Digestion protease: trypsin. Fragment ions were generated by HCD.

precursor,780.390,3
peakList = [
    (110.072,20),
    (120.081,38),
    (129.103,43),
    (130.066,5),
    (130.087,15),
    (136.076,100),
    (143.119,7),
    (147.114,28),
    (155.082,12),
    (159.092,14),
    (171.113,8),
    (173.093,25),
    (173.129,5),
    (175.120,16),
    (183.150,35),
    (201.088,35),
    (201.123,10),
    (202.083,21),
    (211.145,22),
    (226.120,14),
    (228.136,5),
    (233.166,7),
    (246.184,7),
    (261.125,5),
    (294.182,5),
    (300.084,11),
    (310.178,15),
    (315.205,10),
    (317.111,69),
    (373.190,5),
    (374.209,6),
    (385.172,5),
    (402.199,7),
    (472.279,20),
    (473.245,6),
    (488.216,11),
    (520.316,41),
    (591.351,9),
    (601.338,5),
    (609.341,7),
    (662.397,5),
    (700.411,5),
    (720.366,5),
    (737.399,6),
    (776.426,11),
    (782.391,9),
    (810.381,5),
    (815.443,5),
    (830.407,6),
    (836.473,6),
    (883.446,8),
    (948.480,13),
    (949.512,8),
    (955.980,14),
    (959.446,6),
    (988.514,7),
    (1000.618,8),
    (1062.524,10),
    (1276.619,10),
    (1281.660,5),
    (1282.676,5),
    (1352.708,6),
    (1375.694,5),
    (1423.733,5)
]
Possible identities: {"AEYPIFDKVDVNGDNAAPLYK": 0.99}
Molecular formula: C107H159N25O34 | Theoretical neutral mass: 2338.1481 Da | Matched intensity: 54% | Residues the ladder does not order: A1-E2, P4-I5, F6-K8, D10-V11, G13-N15, P18-L19
Fragment assignments: 120.081 is immonium F; 129.103 is y1-H2O; 130.087 is y1-NH3; 136.076 is immonium Y; 147.114 is y1; 173.093 is a2; 183.150 is int. PI-CO; 201.088 is b2; 211.145 is int. PI; 261.125 is int. YP; 310.178 is y2; 374.209 is int. YPI; 473.245 is int. PIFD; 520.316 is y4; 591.351 is y5; 601.338 is int. PIFDK; 662.397 is y6; 700.411 is int. PIFDKV; 883.446 is y16^2; 948.480 is y9; 988.514 is y18^2; 1062.524 is y10; 1276.619 is y12; 1375.694 is y13